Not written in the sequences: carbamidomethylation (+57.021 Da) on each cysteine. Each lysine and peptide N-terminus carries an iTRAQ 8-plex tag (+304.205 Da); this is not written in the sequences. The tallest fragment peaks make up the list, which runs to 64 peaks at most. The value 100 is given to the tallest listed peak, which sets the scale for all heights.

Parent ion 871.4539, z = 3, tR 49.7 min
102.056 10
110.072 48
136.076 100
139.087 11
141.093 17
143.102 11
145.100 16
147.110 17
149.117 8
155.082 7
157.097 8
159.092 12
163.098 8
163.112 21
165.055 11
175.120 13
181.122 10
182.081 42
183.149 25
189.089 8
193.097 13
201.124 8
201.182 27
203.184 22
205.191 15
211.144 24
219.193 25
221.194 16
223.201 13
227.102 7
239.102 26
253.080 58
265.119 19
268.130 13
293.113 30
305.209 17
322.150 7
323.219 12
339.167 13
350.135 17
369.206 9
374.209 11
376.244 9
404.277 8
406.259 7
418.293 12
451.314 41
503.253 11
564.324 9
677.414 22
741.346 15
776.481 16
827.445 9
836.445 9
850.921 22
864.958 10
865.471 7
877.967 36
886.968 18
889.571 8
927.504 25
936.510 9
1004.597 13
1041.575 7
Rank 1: TTGIVLDTGDGVTHTVPIYEGY
Reliability: near certain
Next best: n/a
Modifications: only the fixed ones
Monoisotopic mass: 2611.3324 Da
Error: +2.9 ppm
Bond coverage: 12 of 21
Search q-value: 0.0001
Precursor neutral mass: 2611.340 Da
Specificity: one end was not made by the enzyme
Order taken from the database: T2-G3, T8-H14, P17-I18, Y19-E20
Peak labels: 102.06: immonium E | 110.07: immonium H | 136.08: immonium Y | 182.08: y1 | 239.10: y2 | 350.14: y3-H2O | 374.21: PIY internal | 406.26: b1 | 503.25: PIYE internal | 564.32: b3 | 677.41: b4 | 741.35: y6 | 776.48: b5 | 827.45: b14-H2O 2+ | 836.45: b14 2+ | 877.97: b15-H2O 2+ | 886.97: b15 2+ | 889.57: b6 | 927.50: b16-H2O 2+ | 936.51: b16 2+ | 1004.60: b7 | 1041.58: b18 2+

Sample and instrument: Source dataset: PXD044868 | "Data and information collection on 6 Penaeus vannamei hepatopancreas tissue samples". Sample origin: Penaeus vannamei. Recorded for this sample: material: hepatopancreas; treatment: white spot syndrome virus infection; time: 12 h post infection. The enzyme used for digestion was trypsin. Analysis was carried out on Q Exactive HF.